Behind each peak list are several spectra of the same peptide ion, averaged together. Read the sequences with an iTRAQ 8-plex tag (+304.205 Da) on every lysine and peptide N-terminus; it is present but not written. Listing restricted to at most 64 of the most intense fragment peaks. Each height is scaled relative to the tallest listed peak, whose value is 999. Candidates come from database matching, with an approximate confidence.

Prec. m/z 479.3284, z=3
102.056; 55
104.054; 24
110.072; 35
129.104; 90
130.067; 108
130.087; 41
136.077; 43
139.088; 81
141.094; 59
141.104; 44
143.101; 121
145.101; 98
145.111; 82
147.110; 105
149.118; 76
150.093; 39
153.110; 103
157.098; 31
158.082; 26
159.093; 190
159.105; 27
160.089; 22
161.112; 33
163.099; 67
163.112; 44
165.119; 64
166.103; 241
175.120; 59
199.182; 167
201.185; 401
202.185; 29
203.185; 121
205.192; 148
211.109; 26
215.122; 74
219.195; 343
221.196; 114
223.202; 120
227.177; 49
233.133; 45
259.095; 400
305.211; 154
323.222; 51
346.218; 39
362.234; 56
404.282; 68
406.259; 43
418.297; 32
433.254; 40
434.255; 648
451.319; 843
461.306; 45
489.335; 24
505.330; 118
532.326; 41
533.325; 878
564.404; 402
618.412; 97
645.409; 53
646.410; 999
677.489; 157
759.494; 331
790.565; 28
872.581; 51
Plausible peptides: {"EVLILLK": "99%"}
Share of listed intensity explained: 54%
Cleavages seen: 6 of 6
From protein: DNA-binding transcriptional dual regulator ModE (modE, P0A9G8)
Taxon: Escherichia coli
Annotated peaks:
102.056; 55 "immonium E"
104.054; 24 "unassigned"
110.072; 35 "unassigned"
129.104; 90 "unassigned"
130.067; 108 "unassigned"
130.087; 41 "unassigned"
136.077; 43 "unassigned"
139.088; 81 "unassigned"
141.094; 59 "unassigned"
141.104; 44 "unassigned"
143.101; 121 "unassigned"
145.101; 98 "unassigned"
145.111; 82 "unassigned"
147.110; 105 "unassigned"
149.118; 76 "unassigned"
150.093; 39 "unassigned"
153.110; 103 "unassigned"
157.098; 31 "unassigned"
158.082; 26 "unassigned"
159.093; 190 "unassigned"
159.105; 27 "unassigned"
160.089; 22 "unassigned"
161.112; 33 "unassigned"
163.099; 67 "unassigned"
163.112; 44 "unassigned"
165.119; 64 "unassigned"
166.103; 241 "unassigned"
175.120; 59 "unassigned"
199.182; 167 "int(LI-CO)"
201.185; 401 "unassigned"
202.185; 29 "unassigned"
203.185; 121 "unassigned"
205.192; 148 "unassigned"
211.109; 26 "unassigned"
215.122; 74 "unassigned"
219.195; 343 "unassigned"
221.196; 114 "unassigned"
223.202; 120 "unassigned"
227.177; 49 "int(LI)"
233.133; 45 "unassigned"
259.095; 400 "unassigned"
305.211; 154 "whole tag"
323.222; 51 "unassigned"
346.218; 39 "unassigned"
362.234; 56 "unassigned"
404.282; 68 "unassigned"
406.259; 43 "a1"
418.297; 32 "unassigned"
433.254; 40 "unassigned"
434.255; 648 "b1"
451.319; 843 "y1"
461.306; 45 "unassigned"
489.335; 24 "unassigned"
505.330; 118 "a2"
532.326; 41 "unassigned"
533.325; 878 "b2"
564.404; 402 "y2"
618.412; 97 "a3"
645.409; 53 "unassigned"
646.410; 999 "b3"
677.489; 157 "y3"
759.494; 331 "b4"
790.565; 28 "y4"
872.581; 51 "b5"

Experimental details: Derived from Escherichia coli. The fragments were produced by HCD.